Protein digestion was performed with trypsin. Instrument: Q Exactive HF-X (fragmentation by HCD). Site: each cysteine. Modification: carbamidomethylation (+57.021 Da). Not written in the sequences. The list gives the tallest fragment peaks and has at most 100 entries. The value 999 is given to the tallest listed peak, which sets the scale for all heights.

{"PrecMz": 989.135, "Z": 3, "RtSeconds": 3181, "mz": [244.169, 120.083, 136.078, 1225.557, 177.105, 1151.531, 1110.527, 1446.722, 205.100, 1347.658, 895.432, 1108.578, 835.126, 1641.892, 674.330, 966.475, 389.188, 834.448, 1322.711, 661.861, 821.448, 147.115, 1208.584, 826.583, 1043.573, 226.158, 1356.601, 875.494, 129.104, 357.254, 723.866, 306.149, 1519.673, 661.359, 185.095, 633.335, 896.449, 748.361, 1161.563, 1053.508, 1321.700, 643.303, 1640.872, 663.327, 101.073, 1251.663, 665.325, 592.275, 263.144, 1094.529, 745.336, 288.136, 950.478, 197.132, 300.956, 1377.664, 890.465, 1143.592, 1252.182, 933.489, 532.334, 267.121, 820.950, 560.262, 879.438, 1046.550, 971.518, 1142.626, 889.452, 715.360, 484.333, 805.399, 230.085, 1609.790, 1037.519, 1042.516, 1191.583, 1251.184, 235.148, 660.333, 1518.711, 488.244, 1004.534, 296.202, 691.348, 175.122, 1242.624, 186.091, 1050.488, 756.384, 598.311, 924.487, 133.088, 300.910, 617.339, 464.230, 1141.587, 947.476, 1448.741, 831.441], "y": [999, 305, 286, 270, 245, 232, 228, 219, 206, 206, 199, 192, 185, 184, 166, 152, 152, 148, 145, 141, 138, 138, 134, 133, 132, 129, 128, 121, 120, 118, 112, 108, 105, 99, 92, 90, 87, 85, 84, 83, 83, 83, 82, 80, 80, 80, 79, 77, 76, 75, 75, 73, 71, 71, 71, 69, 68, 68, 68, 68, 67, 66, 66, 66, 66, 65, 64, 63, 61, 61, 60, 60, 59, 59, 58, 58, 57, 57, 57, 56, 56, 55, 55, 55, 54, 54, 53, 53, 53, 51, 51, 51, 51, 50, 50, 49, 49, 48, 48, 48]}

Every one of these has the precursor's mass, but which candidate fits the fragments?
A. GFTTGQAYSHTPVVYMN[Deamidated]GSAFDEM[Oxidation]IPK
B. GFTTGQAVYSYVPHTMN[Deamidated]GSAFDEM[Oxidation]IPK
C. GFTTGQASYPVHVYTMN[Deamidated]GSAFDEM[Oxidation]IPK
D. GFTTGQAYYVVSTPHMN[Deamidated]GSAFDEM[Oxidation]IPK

A, peptide GFTTGQAYSHTPVVYMN[Deamidated]GSAFDEM[Oxidation]IPK.

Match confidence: secure, 99%
Ions assigned:
244.169 y2
120.083 Imm-F
136.078 Imm-Y
1225.557 y11
177.105 a2
1151.531 b11
1110.527 y10
1446.722 b14
205.100 b2
1347.658 b13
895.432 y7
674.330 b13²⁺
966.475 y8
389.188 b4-H2O
147.115 y1
226.158 y2-H2O
1356.601 y12
129.104 y1-H2O
357.254 y3
723.866 b14²⁺
306.149 b3
1519.673 y13
633.335 y5
748.361 y6
1161.563 y11-CH4SO
1053.508 y9
101.073 Imm-Q
665.325 b13-H2O²⁺
592.275 b6
263.144 int VY
288.136 b3-H2O
197.132 int PV
805.399 b15²⁺
1609.790 b15
235.148 int VY-CO
296.202 int PVV
186.091 int GQ
1050.488 b10
831.441 y7-CH4SO